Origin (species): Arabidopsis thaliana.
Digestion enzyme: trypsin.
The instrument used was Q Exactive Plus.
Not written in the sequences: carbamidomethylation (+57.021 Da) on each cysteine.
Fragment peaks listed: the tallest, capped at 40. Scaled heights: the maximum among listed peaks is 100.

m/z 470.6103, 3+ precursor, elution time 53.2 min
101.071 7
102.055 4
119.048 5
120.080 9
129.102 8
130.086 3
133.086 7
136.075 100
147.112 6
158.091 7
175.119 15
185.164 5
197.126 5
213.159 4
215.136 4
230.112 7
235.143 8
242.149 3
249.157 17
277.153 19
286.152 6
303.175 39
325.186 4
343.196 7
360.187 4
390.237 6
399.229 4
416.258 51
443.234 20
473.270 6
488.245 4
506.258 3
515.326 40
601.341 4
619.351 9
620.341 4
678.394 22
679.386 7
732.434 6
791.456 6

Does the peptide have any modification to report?
None.

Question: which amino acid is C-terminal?
Arginine [R].

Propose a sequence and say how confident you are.
IYLTQLYVLGAR [99%]

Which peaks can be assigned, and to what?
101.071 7 Q immonium
102.055 4 unknown
119.048 5 unknown
120.080 9 unknown
129.102 8 unknown
130.086 3 unknown
133.086 7 unknown
136.075 100 Y immonium
147.112 6 unknown
158.091 7 y1-17
175.119 15 y1
185.164 5 int. VL-28
197.126 5 int. LT-18
213.159 4 int. VL
215.136 4 int. LT
230.112 7 int. TQ
235.143 8 unknown
242.149 3 int. QL
249.157 17 a2
277.153 19 b2
286.152 6 y3-17
303.175 39 y3
325.186 4 int. LTQ-18
343.196 7 int. LTQ
360.187 4 unknown
390.237 6 b3
399.229 4 y4-17
416.258 51 y4
443.234 20 unknown
473.270 6 b4-18
488.245 4 unknown
506.258 3 int. YLTQ
515.326 40 y5
601.341 4 b5-18
619.351 9 b5
620.341 4 unknown
678.394 22 y6
679.386 7 unknown
732.434 6 b6
791.456 6 unknown

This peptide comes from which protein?
GDSL esterase/lipase At4g30140 (At4g30140, Q9SZW7), residues 197 to 208 (shared; other genes: 2).

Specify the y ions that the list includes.
y1, y3, y4, y5 and y6.

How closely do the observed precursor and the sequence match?
The calculated m/z equals 470.6099; accordingly, the error equals +0.9 ppm.

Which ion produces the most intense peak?
Ion: Y immonium. m/z: 136.075. Corresponds to the immonium ion of tyrosine.